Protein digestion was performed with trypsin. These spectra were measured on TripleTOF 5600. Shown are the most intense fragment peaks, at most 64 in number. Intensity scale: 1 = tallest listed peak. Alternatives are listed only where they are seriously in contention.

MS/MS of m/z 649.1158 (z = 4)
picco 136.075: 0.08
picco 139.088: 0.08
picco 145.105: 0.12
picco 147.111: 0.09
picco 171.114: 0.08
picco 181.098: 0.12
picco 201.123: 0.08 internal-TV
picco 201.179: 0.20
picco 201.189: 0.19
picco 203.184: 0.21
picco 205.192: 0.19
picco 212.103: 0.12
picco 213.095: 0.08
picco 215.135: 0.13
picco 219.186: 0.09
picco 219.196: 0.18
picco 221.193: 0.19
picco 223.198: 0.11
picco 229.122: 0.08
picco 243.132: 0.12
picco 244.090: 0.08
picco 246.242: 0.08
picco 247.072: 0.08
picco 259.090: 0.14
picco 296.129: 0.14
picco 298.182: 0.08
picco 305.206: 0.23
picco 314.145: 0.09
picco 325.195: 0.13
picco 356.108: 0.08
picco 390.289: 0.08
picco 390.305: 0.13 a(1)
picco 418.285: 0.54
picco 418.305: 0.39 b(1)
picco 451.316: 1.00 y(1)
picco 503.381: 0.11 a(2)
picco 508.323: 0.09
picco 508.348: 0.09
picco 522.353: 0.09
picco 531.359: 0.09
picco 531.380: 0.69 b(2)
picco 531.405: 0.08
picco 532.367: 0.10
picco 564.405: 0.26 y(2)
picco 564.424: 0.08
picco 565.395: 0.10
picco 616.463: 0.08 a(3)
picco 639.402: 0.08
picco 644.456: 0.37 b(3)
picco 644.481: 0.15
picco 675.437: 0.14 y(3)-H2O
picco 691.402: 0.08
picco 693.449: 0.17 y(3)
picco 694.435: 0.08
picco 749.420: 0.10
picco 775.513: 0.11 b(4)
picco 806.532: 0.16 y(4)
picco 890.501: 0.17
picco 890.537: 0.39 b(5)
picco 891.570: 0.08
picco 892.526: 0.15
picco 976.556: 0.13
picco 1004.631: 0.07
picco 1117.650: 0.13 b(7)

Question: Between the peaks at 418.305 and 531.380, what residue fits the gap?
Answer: The residue mass of leucine or isoleucine (L/I) is 113.084, which matches the gap of 113.075.

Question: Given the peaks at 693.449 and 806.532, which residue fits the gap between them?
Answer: The gap comes to 113.083. The residue that fits is leucine or isoleucine (L/I), residue mass 113.084.

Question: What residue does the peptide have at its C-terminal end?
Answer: K = lysine.

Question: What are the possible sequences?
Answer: (+304.21)-ILLMDLNEEDPTVLELK(+304.21)
Confidence in the match: 99%
Other contenders: none close

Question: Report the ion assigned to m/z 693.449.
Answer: What appears at m/z 693.449 is y(3), namely the last 3 residues (ELK), charge 1+.

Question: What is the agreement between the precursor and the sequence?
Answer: The computed m/z is 649.1209; the error is therefore -7.9 ppm.

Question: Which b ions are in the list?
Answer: b1, b2, b3, b4, b5 and b7.

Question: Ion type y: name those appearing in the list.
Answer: y1, y2, y3 and y4.